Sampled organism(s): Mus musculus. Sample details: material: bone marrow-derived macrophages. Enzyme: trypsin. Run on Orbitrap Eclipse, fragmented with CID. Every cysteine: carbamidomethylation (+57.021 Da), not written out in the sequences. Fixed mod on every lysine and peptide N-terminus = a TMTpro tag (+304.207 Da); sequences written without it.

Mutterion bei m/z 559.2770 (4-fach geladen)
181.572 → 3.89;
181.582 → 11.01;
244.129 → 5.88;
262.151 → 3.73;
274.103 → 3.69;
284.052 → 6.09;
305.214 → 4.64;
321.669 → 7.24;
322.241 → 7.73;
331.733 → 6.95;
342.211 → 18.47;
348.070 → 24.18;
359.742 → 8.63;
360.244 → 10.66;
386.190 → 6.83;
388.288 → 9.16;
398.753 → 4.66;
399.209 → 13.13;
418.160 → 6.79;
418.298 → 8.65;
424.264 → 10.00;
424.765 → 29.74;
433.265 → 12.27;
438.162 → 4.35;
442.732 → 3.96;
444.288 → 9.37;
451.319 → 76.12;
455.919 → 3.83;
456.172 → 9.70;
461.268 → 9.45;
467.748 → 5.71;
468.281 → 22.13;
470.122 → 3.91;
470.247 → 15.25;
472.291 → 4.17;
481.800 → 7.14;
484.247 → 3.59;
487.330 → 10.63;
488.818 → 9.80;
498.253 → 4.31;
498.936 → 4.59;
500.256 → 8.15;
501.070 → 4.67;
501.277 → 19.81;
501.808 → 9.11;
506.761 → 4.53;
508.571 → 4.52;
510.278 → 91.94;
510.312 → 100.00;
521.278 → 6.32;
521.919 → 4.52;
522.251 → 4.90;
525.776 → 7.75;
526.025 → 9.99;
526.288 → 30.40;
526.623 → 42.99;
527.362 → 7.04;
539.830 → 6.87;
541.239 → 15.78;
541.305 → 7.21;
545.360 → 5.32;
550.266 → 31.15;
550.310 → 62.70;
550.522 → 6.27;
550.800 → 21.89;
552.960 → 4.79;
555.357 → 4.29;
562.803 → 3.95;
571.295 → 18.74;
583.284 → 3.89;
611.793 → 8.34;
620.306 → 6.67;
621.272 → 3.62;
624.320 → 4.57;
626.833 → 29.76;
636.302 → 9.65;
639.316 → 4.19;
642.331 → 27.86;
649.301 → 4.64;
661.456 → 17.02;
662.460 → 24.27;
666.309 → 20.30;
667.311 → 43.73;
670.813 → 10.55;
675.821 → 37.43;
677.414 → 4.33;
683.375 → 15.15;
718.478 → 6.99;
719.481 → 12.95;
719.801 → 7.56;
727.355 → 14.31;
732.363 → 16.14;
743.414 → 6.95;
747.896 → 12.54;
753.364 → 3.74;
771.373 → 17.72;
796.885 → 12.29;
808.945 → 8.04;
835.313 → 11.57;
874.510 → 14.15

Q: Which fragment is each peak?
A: {"y2": 262.151, "y3": 399.209, "y4": 470.247, "y5": 571.295, "y6": 642.331, "y6²⁺": 321.669, "y7": 771.373, "y7²⁺": 386.190, "y8²⁺": 442.732, "y9²⁺": 506.761, "y12²⁺": 636.302, "y13²⁺": 719.801, "b1": 418.298, "b2": 555.357, "b3²⁺": 342.211, "b4²⁺": 398.753, "b8²⁺": 611.793, "b9²⁺": 675.821, "b10²⁺": 732.363, "b11²⁺": 796.885, "y6-H2O": 624.320, "y7-H2O": 753.364, "y9-NH3²⁺": 498.253, "y13-H3PO4²⁺": 670.813, "y14-H3PO4²⁺": 727.355, "b5-H3PO4²⁺": 433.265, "b8-H3PO4²⁺": 562.803, "b9-H3PO4²⁺": 626.833, "b9-NH3²⁺": 667.311, "b10-H3PO4²⁺": 683.375, "b11-H3PO4²⁺": 747.896, "a2": 527.362, "int. ATA": 244.129, "cleaved tag": 305.214}

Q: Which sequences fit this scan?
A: LHQLS[+79.9663]GSDQLEATAHSR, good, 95%

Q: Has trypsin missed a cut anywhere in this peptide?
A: Count: 0.

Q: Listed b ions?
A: b1, b2, b3, b4, b8, b9, b10 and b11.